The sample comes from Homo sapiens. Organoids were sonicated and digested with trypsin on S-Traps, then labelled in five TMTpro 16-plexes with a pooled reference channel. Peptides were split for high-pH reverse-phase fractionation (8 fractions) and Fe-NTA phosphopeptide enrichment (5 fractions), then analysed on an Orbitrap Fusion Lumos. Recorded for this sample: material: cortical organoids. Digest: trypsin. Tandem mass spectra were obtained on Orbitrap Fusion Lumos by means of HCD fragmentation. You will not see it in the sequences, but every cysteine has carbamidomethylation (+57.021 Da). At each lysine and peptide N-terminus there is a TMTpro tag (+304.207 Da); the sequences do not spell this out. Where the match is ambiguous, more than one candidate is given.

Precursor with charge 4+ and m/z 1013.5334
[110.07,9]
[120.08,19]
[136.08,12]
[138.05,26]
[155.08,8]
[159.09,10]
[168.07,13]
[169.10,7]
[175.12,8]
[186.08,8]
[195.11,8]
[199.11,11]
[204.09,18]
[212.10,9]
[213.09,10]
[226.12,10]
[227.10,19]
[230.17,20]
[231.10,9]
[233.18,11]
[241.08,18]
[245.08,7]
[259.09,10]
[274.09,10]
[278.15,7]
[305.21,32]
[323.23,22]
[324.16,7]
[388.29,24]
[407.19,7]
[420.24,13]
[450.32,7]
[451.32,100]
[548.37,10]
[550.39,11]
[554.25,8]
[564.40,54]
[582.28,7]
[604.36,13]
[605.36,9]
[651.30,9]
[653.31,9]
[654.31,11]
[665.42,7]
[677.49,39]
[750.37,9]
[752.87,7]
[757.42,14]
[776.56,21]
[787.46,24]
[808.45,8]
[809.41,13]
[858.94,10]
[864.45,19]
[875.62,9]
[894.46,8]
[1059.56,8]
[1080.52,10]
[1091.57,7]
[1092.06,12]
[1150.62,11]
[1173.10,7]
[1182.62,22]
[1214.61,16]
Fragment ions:
* 305.21 = intact tag
* 324.16 = PPE internal
* 420.24 = b1
* 451.32 = y1
* 554.25 = PPETE internal
* 564.40 = y2
* 605.36 = GKD internal
* 651.30 = PPPETE internal
* 653.31 = PPETEV internal
* 654.31 = b3
* 677.49 = y3
* 776.56 = y4
* 864.45 = b5
* 875.62 = y5
* 1080.52 = b7
* 1173.10 = b16^2
* 1214.61 = b17-H3PO4^2
Rank 1: DM[Oxidation]SPLSETEM[Oxidation]ALGKDVT[Phospho]PPPETEVVLIK
Certainty: 0.55
Not ruled out: DM[Oxidation]SPLSET[Phospho]EM[Oxidation]ALGKDVTPPPETEVVLIK, 0.20; DM[Oxidation]SPLS[Phospho]ETEM[Oxidation]ALGKDVTPPPETEVVLIK, 0.10
Protein: Microtubule-associated protein 4 (MAP4, P27816); Neutral mass: 4050.104 Da